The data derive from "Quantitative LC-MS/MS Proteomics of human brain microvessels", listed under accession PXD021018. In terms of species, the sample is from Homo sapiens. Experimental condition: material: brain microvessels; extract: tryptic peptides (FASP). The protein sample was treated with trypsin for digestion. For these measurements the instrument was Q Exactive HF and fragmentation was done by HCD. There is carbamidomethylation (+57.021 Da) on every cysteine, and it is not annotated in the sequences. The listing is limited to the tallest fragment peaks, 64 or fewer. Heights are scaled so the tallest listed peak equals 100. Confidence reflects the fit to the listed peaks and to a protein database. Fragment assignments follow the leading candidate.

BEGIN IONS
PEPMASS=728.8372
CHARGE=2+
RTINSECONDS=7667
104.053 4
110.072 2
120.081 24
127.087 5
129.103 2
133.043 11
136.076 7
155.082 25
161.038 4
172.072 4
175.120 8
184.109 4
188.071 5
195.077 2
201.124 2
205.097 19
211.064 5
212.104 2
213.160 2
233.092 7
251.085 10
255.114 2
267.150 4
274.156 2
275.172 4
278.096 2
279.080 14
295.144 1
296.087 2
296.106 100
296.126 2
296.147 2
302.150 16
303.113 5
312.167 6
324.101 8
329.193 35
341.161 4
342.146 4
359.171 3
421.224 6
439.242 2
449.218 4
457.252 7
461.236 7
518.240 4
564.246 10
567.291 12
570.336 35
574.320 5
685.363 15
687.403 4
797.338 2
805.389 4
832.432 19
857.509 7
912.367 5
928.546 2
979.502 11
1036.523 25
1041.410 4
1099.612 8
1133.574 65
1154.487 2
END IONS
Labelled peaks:
* 175.120 = y1 +R
* 329.193 = y3 +PG
* 457.252 = y4 +Q
* 570.336 = y5 +L
* 685.363 = y6 +D
* 832.432 = y7 +F
* 979.502 = y8 +F
* 1036.523 = y9 +G
* 1133.574 = y10 +P
* 567.291 = y10(2+)
* 324.101 = b2 +CY
* 312.167 = y3-NH3
* 439.242 = y4-H2O
* 133.043 = a1
* 296.106 = a2
* 127.087 = internal PG-CO
* 155.082 = internal PG
* 205.097 = internal GF
* 267.150 = internal FF-CO
* 295.144 = internal FF
* 302.150 = internal PGF
* 449.218 = internal PGFF
* 564.246 = internal PGFFD
* 120.081 = Imm-F
* 136.076 = Imm-Y
Match: CYPGFFDLQPGR 99%
PTMs: only the fixed ones
Monoisotopic mass: 1455.6605 Da
Backbone bonds with an ion: 9 of 11
Protein match: Laminin subunit gamma-3 (LAMC3, Q9Y6N6)
Protein positions: 901-912
Species: Homo sapiens
Measured neutral mass: 1455.660 Da
Order not fixed by the main ion series: C1-Y2, P10-G11